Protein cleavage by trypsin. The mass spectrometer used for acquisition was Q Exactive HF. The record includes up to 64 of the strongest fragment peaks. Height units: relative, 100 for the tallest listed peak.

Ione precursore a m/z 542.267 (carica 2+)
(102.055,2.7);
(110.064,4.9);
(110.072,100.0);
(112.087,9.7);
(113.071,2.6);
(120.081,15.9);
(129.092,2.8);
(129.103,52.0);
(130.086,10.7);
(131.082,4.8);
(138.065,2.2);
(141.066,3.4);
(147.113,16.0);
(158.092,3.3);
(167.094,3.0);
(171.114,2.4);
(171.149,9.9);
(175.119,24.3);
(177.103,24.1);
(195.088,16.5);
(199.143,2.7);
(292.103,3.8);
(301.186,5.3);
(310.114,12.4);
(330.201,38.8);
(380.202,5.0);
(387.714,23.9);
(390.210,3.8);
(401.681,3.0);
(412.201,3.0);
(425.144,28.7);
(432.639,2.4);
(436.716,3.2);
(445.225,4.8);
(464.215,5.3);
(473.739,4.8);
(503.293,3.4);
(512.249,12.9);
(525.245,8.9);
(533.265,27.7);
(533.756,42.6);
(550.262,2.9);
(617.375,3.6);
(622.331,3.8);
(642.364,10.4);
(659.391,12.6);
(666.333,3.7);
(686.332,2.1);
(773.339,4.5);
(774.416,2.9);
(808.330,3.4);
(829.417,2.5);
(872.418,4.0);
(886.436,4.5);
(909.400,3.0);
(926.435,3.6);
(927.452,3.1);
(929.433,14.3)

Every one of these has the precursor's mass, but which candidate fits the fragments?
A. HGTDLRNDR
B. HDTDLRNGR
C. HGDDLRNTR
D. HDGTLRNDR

C, that is, HGDDLRNTR.

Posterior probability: 99%
Fragment matches: 110.072 is imm H, 533.756 is p-NH3++, 330.201 is y5++, 425.144 is b4+, 533.265 is p-H2O++, 175.119 is y1+, 387.714 is y6++, 195.088 is b2+, 929.433 is y8-NH3+, 659.391 is y5+, 310.114 is b3+, 642.364 is y5-NH3+, 112.087 is imm R-NH3, 473.739 is y8++, 445.225 is y7++, 872.418 is y7-NH3+, 390.210 is y3+, 292.103 is b3-H2O+, 158.092 is y1-NH3+, 436.716 is y7-NH3++, 167.094 is a2+, 909.400 is b8+, 774.416 is y6+